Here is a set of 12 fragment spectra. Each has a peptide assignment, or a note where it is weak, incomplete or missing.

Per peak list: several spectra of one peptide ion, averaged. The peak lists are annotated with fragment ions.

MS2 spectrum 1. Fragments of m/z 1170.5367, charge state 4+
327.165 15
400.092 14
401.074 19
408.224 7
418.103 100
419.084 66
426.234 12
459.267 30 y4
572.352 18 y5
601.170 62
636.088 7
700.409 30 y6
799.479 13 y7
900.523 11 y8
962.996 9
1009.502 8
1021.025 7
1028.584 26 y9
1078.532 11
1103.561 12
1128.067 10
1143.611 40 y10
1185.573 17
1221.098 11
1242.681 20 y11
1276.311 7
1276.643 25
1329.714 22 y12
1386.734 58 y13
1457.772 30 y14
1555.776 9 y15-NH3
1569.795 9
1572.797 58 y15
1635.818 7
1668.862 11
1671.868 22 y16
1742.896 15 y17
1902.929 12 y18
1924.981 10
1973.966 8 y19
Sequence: AALAET[+79.9663]T[+79.9663]PTTVNGGTVH[+79.9663]FKGEVVNAAC[+57.0215]AVDAGSVDQTVQLGQVR
Certainty: 20%
Next best: AALAETT[+79.9663]PTT[+79.9663]VNGGTVH[+79.9663]FKGEVVNAAC[+57.0215]AVDAGSVDQTVQLGQVR (confidence 15%); AALAETT[+79.9663]PTTVNGGT[+79.9663]VH[+79.9663]FKGEVVNAAC[+57.0215]AVDAGSVDQTVQLGQVR (confidence 15%); AALAETT[+79.9663]PT[+79.9663]TVNGGTVH[+79.9663]FKGEVVNAAC[+57.0215]AVDAGSVDQTVQLGQVR (confidence 15%)

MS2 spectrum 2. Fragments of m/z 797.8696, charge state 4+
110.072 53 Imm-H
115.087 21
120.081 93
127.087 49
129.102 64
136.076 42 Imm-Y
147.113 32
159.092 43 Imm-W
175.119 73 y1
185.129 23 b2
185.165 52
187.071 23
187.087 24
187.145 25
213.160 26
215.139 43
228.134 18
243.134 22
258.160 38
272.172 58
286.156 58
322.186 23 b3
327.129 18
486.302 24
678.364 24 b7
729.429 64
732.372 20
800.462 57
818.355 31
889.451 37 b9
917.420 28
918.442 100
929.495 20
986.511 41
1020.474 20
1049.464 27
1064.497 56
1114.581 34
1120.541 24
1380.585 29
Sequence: ALHVGEAPNMVVC[+57.0215]WGGHSIN[+0.9840]EN[+0.9840]EYLYAR
Certainty: 45%
Next best: ALHVGEAPN[+0.9840]MVVC[+57.0215]WGGHSINEN[+0.9840]EYLYAR (confidence 5%); ALHVGEAPN[+0.9840]MVVC[+57.0215]WGGHSIN[+0.9840]ENEYLYAR (confidence 5%)

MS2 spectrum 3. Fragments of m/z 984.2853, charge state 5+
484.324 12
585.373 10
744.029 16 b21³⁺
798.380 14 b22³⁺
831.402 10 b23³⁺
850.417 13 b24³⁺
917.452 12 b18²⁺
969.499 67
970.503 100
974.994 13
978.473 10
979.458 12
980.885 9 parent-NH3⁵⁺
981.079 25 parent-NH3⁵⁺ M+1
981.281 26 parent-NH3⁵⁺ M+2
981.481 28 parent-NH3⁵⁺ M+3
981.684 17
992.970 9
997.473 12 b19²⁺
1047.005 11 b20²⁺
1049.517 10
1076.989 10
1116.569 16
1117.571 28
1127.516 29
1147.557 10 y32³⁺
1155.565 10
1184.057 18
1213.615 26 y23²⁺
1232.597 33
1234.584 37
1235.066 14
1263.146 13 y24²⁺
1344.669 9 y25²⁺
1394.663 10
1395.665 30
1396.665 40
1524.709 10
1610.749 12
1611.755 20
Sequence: AADREAVESVLAQHGLADC[+57.0215]VHYVGQAVSGDRFVITANGQTVFSESR
Certainty: 60%

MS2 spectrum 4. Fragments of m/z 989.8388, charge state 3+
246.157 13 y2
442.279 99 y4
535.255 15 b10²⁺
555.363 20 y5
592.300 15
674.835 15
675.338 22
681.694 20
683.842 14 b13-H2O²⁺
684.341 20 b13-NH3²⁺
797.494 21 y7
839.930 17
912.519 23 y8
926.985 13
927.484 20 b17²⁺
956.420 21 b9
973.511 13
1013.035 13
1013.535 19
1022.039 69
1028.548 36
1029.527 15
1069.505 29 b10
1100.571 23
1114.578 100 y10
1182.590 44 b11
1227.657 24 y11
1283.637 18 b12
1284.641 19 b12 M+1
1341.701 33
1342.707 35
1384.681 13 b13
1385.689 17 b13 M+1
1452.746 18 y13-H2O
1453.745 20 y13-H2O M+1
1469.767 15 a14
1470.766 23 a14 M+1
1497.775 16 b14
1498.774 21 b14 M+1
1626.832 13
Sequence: AGNDANRQELLTTLQN[+0.9840]LSN[+0.9840]DELLPVAR
Certainty: 98%

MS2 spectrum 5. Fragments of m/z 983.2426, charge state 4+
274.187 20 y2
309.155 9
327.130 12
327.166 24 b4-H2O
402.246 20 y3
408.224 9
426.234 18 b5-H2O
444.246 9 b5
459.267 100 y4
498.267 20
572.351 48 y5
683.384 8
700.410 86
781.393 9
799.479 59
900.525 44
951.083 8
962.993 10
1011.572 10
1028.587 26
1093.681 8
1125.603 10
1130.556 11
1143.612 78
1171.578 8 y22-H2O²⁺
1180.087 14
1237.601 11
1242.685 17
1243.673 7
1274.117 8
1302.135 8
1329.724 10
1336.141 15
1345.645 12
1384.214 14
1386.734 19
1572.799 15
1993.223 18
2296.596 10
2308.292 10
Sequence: AATTVN[+0.9840]GGTVHFKGEVVN[+0.9840]AAC[+57.0215]AVNMNSVDQTVLLGQVR
Certainty: 15%
Next best: AATTVNGGTVHFKGEVVNAAC[+57.0215]AVN[+0.9840]MN[+0.9840]SVDQTVLLGQVR (confidence 15%); AATTVN[+0.9840]GGTVHFKGEVVNAAC[+57.0215]AVN[+0.9840]MNSVDQTVLLGQVR (confidence 10%); AATTVN[+0.9840]GGTVHFKGEVVNAAC[+57.0215]AVNMN[+0.9840]SVDQTVLLGQVR (confidence 10%)

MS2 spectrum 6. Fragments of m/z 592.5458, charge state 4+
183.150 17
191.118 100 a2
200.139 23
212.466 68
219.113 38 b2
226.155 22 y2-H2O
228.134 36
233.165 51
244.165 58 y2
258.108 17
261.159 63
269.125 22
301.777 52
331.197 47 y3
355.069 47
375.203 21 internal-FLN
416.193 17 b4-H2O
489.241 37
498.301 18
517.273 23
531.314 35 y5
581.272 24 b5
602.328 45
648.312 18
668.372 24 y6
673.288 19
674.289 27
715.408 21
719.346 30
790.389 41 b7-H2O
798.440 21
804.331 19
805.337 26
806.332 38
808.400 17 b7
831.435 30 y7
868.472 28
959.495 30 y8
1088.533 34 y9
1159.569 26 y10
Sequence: AFSQFLNLAN[+0.9840]TAEQYHSISPK
Certainty: 90%
Next best: AFSQFLN[+0.9840]LANTAEQYHSISPK (confidence 10%)

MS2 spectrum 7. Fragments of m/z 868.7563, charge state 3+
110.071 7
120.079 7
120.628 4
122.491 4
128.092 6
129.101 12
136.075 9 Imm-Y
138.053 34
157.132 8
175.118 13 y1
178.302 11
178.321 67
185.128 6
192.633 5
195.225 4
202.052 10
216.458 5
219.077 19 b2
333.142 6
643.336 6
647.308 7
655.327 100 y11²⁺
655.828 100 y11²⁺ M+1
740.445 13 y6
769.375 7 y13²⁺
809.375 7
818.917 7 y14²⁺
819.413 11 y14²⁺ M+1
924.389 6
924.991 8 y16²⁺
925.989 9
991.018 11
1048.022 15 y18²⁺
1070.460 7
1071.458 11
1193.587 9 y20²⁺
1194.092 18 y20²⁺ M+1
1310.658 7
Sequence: AM[+15.9949]YQN[+0.9840]MLVVIDPNQDDQPALRR
Certainty: 80%
Next best: AM[+15.9949]YQNMLVVIDPN[+0.9840]QDDQPALRR (confidence 5%)

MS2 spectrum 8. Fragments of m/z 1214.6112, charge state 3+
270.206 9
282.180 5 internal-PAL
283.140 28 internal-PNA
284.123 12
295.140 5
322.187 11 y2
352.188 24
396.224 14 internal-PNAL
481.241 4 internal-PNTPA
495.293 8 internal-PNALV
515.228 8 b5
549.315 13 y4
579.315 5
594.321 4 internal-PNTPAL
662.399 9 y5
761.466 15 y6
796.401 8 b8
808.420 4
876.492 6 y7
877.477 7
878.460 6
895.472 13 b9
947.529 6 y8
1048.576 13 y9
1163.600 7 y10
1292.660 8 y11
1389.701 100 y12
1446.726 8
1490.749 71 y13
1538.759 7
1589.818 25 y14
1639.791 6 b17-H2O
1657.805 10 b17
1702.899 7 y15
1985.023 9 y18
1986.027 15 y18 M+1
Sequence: AMPNTPALVN[+0.9840]AGMTSVTPNALVTPEDTADVLNIFR
Certainty: 50%
Next best: AMPNTPALVNAGMTSVTPN[+0.9840]ALVTPEDTADVLNIFR (confidence 45%)

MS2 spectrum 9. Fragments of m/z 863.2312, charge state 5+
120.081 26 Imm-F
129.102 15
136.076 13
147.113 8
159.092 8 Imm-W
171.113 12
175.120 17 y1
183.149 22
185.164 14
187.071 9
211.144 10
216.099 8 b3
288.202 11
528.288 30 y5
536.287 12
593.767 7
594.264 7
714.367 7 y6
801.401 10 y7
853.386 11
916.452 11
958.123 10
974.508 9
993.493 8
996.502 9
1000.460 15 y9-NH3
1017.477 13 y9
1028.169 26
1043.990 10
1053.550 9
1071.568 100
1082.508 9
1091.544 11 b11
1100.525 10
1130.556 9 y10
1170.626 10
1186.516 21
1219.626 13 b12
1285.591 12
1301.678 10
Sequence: AGSATRPFFGVQPALVDNEGNPLEGATEGSLVITDSWPGQAR
Certainty: 90%

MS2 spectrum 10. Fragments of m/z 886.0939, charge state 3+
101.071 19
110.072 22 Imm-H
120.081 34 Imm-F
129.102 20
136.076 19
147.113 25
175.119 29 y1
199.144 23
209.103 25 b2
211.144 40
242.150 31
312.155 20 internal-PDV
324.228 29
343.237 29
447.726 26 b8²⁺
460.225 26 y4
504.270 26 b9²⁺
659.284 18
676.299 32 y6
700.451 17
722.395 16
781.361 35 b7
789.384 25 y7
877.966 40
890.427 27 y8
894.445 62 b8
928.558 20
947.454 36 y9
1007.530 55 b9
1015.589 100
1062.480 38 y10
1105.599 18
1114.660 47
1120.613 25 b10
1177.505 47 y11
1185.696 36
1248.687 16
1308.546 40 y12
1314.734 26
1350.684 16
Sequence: AHPDVFNILLQ[+0.9840]VMDN[+0.9840]GTLTDNNGR
Certainty: 99%

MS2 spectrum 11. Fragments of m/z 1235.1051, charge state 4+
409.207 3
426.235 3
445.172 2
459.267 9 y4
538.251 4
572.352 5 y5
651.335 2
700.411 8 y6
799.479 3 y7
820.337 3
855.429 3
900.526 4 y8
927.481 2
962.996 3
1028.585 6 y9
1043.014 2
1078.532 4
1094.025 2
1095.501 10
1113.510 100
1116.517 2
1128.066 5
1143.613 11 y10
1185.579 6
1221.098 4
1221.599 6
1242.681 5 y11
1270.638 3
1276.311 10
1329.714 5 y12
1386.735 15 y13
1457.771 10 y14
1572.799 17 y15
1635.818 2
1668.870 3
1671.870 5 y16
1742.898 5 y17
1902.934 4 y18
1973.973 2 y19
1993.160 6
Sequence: ALSLSS[+79.9663]AAALADTTTVN[+0.9840]GGTVHFKGEVVNAAC[+57.0215]AVDAGSVDQTVQLGQVR
Certainty: 15%
Next best: ALSLS[+79.9663]SAAALADTTTVN[+0.9840]GGTVHFKGEVVNAAC[+57.0215]AVDAGSVDQTVQLGQVR (confidence 15%); ALSLSSAAALADTTT[+79.9663]VN[+0.9840]GGTVHFKGEVVNAAC[+57.0215]AVDAGSVDQTVQLGQVR (confidence 10%); ALSLSSAAALADTTTVN[+0.9840]GGT[+79.9663]VHFKGEVVNAAC[+57.0215]AVDAGSVDQTVQLGQVR (confidence 10%)

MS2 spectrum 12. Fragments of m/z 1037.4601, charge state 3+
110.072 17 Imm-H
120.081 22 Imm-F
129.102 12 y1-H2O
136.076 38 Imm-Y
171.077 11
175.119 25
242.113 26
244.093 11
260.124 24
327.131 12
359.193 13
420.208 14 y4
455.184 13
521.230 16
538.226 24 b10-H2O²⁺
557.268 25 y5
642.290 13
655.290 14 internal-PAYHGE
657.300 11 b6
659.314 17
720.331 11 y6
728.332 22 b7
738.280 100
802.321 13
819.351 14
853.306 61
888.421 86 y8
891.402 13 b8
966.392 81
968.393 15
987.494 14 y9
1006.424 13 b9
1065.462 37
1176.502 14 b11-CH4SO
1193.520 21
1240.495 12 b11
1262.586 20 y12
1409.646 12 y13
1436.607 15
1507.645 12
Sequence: AFEHTAAYDSM[+15.9949]IANYFGSMVPAYHGESK
Certainty: 90%

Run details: The sample was obtained from Escherichia coli. The fragments were produced by HCD.